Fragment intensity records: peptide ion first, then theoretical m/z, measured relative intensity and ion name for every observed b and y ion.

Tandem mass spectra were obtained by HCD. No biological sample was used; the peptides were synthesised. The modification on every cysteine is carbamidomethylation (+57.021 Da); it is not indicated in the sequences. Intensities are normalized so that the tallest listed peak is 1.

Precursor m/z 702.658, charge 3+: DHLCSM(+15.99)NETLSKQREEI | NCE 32
132.10;0.030 y1
253.09;1.000 b2
366.18;0.290 b3
380.64;0.020 b6^2+
401.72;0.030 y6^2+
437.66;0.030 b7^2+
445.24;0.100 y7^2+
501.78;0.050 y8^2+
502.18;0.050 b8^2+
526.21;0.090 b4
546.29;0.070 y4
552.31;0.070 y9^2+
552.71;0.030 b9^2+
613.24;0.040 b5
616.83;0.020 y10^2+
673.85;0.030 y11^2+
674.35;0.200 y5
747.37;0.020 y12^2+
760.28;0.060 b6
790.88;0.080 y13^2+
802.44;0.130 y6
870.90;0.180 y14^2+
874.32;0.040 b7
889.47;0.370 y7
927.44;0.170 y15^2+
1002.56;0.160 y8
1003.36;0.030 b8
1103.61;0.110 y9
1104.41;0.020 b9
1232.65;0.020 y10
1346.69;0.010 y11

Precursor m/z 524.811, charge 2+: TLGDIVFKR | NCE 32
175.12;0.130 y1
215.14;0.170 b2
272.16;0.020 b3
303.21;0.030 y2
331.72;0.020 y5^2+
387.19;0.060 b4
389.23;0.020 y6^2+
417.75;0.140 y7^2+
450.28;0.110 y3
474.29;0.090 y8^2+
500.27;0.010 b5
549.35;0.220 y4
662.43;0.210 y5
777.46;0.090 y6
834.48;1.000 y7
947.57;0.030 y8

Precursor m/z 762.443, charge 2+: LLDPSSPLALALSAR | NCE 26
175.12;0.010 y1
227.18;0.190 b2
246.16;0.020 y2
333.19;0.060 y3
342.20;0.320 b3
439.26;0.020 b4
446.27;0.060 y4
456.29;0.080 y9^2+
499.80;0.050 y10^2+
517.31;0.120 y5
526.29;0.020 b5
591.85;1.000 y12^2+
613.32;0.100 b6
630.39;0.100 y6
649.36;0.340 y13^2+
701.43;0.090 y7
705.90;0.020 y14^2+
814.51;0.030 y8
894.49;0.020 b9
911.57;0.670 y9
998.60;0.150 y10
1007.58;0.020 b10
1078.61;0.010 b11
1085.63;0.110 y11
1182.68;0.510 y12
1297.71;0.270 y13

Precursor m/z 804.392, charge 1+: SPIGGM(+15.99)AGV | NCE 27
246.14;0.050 y3
298.18;0.090 b3
355.20;0.110 b4
393.18;0.190 y4
412.22;0.180 b5
450.20;0.150 y5
507.22;0.590 y6
559.25;0.610 b6
620.31;0.240 y7
630.29;1.000 b7
687.31;0.370 b8
717.36;0.240 y8